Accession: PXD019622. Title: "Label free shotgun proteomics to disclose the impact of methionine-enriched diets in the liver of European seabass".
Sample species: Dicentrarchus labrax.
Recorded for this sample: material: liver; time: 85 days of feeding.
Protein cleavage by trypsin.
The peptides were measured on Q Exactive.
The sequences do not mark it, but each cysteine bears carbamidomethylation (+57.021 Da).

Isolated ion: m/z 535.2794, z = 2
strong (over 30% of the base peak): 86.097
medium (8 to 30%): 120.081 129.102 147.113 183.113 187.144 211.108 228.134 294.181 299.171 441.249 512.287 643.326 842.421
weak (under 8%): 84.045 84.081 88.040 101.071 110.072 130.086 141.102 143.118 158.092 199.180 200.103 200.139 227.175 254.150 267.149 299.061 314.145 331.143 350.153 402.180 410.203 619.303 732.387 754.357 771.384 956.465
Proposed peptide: LNAQMAFFK
Chance of being right: 0.99
Runners-up: -
PTMs: none
Calculated mass: 1068.5426 Da
Share of listed intensity explained: 82%
Cleavages seen: 8 of 8
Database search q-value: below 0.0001
Species: Dicentrarchus labrax
Residues the ladder does not order: none
Peak identities: immonium Q-NH3 = 84.045; immonium K-NH3 = 84.081; immonium L/I = 86.097; immonium Q = 101.071; immonium F = 120.081; y1-H2O = 129.102; y1-NH3 = 130.086; y1 = 147.113; internal AQ = 200.103; a2 = 200.139; b2-NH3 = 211.108; b2 = 228.134; y2 = 294.181; b3 = 299.171; internal NAQ = 314.145; internal AQM = 331.143; internal MAF = 350.153; internal AQMA = 402.180; b4-NH3 = 410.203; y3 = 441.249; y4 = 512.287; y5 = 643.326; y6-NH3 = 754.357; y6 = 771.384; y7 = 842.421; y8 = 956.465